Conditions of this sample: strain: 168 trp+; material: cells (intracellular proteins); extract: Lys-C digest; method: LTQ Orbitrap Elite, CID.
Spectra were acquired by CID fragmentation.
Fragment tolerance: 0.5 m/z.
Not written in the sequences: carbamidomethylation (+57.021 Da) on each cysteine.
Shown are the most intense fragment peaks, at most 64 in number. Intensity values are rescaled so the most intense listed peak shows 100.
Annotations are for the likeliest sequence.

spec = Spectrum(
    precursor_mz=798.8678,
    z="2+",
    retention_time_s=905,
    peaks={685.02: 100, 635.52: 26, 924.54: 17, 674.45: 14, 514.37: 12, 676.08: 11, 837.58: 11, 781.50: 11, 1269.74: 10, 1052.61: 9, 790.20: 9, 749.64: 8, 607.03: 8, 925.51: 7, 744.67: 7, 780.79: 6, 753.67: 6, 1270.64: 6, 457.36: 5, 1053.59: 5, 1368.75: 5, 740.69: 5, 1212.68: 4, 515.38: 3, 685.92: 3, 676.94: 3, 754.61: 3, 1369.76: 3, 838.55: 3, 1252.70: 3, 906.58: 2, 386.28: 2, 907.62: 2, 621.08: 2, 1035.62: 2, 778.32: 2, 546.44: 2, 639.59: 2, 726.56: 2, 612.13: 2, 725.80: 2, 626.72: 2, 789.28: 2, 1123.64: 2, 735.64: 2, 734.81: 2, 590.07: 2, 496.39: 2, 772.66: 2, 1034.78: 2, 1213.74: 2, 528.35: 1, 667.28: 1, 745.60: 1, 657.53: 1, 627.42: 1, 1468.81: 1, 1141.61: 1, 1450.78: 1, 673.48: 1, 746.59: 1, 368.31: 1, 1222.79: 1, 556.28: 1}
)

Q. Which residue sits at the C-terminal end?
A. Lysine (K)

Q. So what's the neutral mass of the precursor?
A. Neutral mass: 1595.721 Da; formula: (m/z − 1.00728) × 2.

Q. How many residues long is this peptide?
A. Residue count: 14.

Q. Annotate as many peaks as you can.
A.
| m/z | ion |
|---|---|
| 457.36 | y4 |
| 514.37 | y5 |
| 515.38 | y5 isotope |
| 607.03 | y10 2+ |
| 635.52 | y11 2+ |
| 674.45 | y6 |
| 676.08 | y12-H2O 2+ |
| 685.02 | y12 2+ |
| 749.64 | y13 2+ |
| 790.20 | precursor-H2O 2+ |
| 837.58 | y7 |
| 838.55 | y7 isotope |
| 924.54 | y8 |
| 925.51 | y8 isotope |
| 1035.62 | y9-NH3 |
| 1052.61 | y9 |
| 1053.59 | y9 isotope |
| 1212.68 | y10 |
| 1213.74 | y10 isotope |
| 1252.70 | y11-NH3 |
| 1269.74 | y11 |
| 1270.64 | y11 isotope |
| 1368.75 | y12 |
| 1369.76 | y12 isotope |

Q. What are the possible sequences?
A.
- VEVGCQSYCGPGRK (99%)

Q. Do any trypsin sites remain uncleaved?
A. 1, located after R13.

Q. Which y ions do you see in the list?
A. y4, y5, y6, y7, y8, y9, y10, y11, y12 and y13.

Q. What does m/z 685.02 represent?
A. m/z 685.02 is labelled y12 2+, which refers to the last 12 residues (VGCQSYCGPGRK), charge 2+.